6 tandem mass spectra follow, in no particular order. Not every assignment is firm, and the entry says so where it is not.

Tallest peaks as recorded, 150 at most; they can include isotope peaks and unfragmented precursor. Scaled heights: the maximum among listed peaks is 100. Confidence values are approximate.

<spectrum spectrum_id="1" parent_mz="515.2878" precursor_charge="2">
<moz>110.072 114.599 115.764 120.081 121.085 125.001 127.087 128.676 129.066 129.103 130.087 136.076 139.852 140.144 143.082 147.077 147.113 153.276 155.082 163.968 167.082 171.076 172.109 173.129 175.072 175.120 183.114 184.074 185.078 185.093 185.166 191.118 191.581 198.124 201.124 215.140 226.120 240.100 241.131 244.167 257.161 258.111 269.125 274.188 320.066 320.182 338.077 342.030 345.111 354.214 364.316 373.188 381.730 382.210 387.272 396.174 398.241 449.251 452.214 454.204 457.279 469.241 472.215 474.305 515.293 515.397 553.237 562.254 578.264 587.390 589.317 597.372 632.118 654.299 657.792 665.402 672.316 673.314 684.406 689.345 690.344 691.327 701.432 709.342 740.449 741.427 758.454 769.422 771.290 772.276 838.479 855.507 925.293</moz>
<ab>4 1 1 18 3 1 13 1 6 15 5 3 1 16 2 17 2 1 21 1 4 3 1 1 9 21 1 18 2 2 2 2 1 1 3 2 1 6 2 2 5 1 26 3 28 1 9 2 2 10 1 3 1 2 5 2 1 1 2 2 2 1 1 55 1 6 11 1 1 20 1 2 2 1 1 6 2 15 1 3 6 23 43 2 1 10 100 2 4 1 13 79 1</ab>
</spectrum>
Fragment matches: 127.087 internal-PG-CO; 147.077 a2; 155.082 internal-PG; 167.082 internal-SP-H2O; 173.129 internal-IS-CO; 175.072 b2; 175.120 y1; 183.114 internal-IS-H2O; 185.093 internal-SP; 201.124 internal-IS; 257.161 y2-NH3; 269.125 internal-PGN; 274.188 y2; 382.210 internal-PGNI; 387.272 y3; 457.279 y4-NH3; 469.241 internal-PGNIS; 474.305 y4; 515.293 precursor^2; 587.390 y5; 684.406 y6-NH3; 701.432 y6; 740.449 y7-H2O; 741.427 y7-NH3; 758.454 y7; 838.479 y8-NH3; 855.507 y8
Top candidate: SSPGNISIVR
Confidence: 99%
Formula: C43H76N14O15; Calculated mass: 1028.5615 Da; Mass error: -0.4 ppm; Taxon: Exaiptasia diaphana; Order taken from the database: none

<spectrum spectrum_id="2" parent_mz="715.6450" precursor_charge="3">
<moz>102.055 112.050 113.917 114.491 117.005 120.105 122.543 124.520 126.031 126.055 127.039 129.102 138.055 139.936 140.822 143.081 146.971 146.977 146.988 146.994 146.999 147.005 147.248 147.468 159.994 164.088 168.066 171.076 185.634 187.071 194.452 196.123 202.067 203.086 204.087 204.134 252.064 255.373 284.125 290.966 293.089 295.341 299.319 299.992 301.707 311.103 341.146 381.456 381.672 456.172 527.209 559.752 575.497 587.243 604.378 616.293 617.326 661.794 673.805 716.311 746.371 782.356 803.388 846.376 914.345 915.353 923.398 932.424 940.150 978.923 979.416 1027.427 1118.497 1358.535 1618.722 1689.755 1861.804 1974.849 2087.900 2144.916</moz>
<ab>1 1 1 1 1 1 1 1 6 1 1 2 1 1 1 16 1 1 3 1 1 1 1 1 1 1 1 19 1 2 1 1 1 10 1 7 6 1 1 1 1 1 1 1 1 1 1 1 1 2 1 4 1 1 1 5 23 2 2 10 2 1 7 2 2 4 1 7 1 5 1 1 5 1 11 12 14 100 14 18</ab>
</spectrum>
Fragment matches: 102.055 E immonium; 129.102 y1-H2O; 143.081 a2; 171.076 b2; 187.071 internal-DA; 204.134 y2; 284.125 b3; 341.146 b4; 456.172 b5; 527.209 b6; 559.752 y11^2; 616.293 y12^2; 617.326 y6; 673.805 y13^2; 746.371 y7; 803.388 y8; 914.345 b11; 932.424 y9; 978.923 y21-H2O^2; 979.416 y21-H2O^2+i; 1027.427 b12; 1118.497 y11; 1618.722 y17; 1689.755 y18; 1861.804 y20; 1974.849 y21; 2087.900 y22; 2144.916 precursor
Top candidate: GP(+15.99)P(+15.99)GDAGSAGDLGEEGEP(+15.99)GKDGK
Confidence: 75%

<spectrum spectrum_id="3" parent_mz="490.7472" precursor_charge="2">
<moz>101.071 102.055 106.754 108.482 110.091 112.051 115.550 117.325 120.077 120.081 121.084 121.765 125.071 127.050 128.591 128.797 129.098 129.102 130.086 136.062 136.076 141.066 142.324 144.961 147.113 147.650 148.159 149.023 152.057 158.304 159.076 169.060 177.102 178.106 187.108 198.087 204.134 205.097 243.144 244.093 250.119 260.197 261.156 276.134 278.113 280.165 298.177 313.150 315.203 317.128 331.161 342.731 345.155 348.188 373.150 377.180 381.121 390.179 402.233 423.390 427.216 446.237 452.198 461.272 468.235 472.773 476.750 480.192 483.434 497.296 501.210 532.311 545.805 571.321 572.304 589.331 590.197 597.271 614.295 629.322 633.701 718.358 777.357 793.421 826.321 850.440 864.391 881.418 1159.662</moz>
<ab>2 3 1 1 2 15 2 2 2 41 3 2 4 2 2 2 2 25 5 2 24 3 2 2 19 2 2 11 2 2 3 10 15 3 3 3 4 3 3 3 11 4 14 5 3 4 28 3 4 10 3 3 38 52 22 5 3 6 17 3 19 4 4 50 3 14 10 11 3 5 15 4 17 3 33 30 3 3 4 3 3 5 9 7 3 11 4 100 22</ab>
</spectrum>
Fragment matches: 101.071 Q immonium; 102.055 a1; 120.081 F immonium; 121.084 F immonium+i; 129.102 y1-H2O; 130.086 y1-NH3; 147.113 y1; 159.076 a2; 169.060 b2-H2O; 243.144 y2-H2O; 244.093 b3; 261.156 y2; 331.161 y3-NH3; 348.188 y3; 373.150 b4-H2O; 390.179 internal-GGFQ; 446.237 internal-GFQL; 461.272 y4; 501.210 b5-H2O; 571.321 y5-H2O; 572.304 y5-NH3; 589.331 y5; 614.295 b6-H2O; 793.421 y7; 850.440 y8
Top candidate: EGGFQLSNK selected as M+1
Confidence: 99%
Formula: C42H66N12O15; Calculated mass: 978.4771 Da; Order taken from the database: none

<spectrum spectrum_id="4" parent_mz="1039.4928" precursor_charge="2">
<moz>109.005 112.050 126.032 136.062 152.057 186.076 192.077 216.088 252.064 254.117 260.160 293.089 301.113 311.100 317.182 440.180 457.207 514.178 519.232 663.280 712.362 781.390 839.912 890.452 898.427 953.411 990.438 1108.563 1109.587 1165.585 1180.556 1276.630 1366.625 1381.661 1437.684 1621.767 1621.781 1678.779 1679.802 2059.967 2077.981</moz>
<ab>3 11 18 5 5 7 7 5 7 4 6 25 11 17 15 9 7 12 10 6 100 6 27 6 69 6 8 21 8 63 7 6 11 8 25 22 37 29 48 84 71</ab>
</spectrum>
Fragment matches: 260.160 y2; 301.113 b3; 317.182 y3; 440.180 b5-NH3; 457.207 b5; 712.362 y7; 839.912 y18^2; 898.427 y9; 1108.563 y11; 1165.585 y12; 1180.556 b13; 1366.625 b15; 1437.684 y15; 1621.781 y17; 2077.981 precursor
Top candidate: QGDVGPSGSQGPIGEP(+15.99)GPQGP(+15.99)K
Confidence: 35%

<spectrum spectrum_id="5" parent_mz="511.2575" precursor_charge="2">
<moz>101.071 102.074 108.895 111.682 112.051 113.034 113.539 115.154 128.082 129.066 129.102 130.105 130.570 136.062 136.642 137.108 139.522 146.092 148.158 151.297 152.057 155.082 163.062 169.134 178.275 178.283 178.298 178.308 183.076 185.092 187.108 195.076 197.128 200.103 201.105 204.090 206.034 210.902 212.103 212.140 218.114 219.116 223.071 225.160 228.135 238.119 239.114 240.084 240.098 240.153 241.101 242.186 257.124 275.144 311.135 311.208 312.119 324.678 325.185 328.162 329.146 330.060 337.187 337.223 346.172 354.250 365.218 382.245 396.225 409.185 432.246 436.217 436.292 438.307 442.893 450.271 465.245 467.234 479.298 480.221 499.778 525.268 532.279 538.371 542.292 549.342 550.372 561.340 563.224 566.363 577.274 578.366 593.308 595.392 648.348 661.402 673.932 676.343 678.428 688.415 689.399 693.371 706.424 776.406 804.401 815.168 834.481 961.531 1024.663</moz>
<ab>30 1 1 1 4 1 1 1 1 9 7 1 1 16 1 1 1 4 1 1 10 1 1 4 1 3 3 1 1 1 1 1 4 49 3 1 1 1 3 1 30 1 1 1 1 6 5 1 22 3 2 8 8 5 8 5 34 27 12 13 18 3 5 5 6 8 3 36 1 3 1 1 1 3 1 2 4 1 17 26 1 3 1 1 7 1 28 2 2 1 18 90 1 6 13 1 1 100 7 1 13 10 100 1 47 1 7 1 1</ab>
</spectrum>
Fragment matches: 101.071 Q immonium; 102.074 Q immonium+i; 169.134 internal-PV-CO; 197.128 internal-PV; 200.103 y2-H2O; 201.105 y2-H2O+i; 218.114 y2; 219.116 y2+i; 225.160 b2-NH3; 228.135 internal-VQ; 240.153 b5-H3PO4^2; 242.186 b2; 257.124 internal-QQ; 311.208 b3-H3PO4; 325.185 internal-PVQ; 328.162 y3-H2O; 329.146 y3-NH3; 346.172 y3; 382.245 b4-H3PO4; 396.225 internal-APVQ; 409.185 b3; 479.298 b5-H3PO4; 480.221 b4; 525.268 y5-NH3; 542.292 y5; 577.274 b5; 578.366 b6-H3PO4; 648.348 a6; 676.343 b6; 706.424 b7-H3PO4; 776.406 a7; 804.401 b7; 834.481 b8-H3PO4
Top candidate: KIS(+79.97)APVQQA
Confidence: 99%
Formula: C41H73N12O16P; Calculated mass: 1020.5005 Da; Mass error: -0.1 ppm; Order taken from the database: K1-I2, Q8-A9

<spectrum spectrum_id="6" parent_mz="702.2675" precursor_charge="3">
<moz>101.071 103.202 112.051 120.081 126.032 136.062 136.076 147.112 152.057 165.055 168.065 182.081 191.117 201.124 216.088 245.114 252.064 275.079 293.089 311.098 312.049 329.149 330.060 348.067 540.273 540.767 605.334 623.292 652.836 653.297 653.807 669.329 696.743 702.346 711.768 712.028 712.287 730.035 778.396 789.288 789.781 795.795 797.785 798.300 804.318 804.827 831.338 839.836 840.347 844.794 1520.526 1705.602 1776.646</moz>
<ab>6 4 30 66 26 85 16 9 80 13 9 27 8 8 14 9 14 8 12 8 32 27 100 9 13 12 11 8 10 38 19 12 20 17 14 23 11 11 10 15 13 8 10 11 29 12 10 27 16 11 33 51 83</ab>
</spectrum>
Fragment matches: 101.071 Q immonium; 120.081 F immonium; 136.076 Y immonium; 182.081 y1; 329.149 y2; 623.292 b5; 696.743 b11^2; 711.768 b12-H3PO4^2; 789.288 b13^2; 804.318 b14-H3PO4^2; 804.827 b14-H3PO4^2+i; 839.836 b15-H3PO4^2; 844.794 b14-NH3^2; 1520.526 b12; 1705.602 b14; 1776.646 b15
Top candidate: AREHENDS(+79.97)DEEQGQAFY
Confidence: 90%
Formula: C83H118N25O38P; Calculated mass: 2103.7807 Da; Mass error: -0.0 ppm; Taxon: Exaiptasia diaphana; Order taken from the database: A1-E5, N6-E11

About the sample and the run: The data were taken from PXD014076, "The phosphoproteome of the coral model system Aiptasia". The sample was prepared from Exaiptasia diaphana. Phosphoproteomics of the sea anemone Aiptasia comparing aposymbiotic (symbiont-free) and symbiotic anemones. Digestion enzyme: trypsin. Charge deconvolution was applied to those fragments whose charge was readable.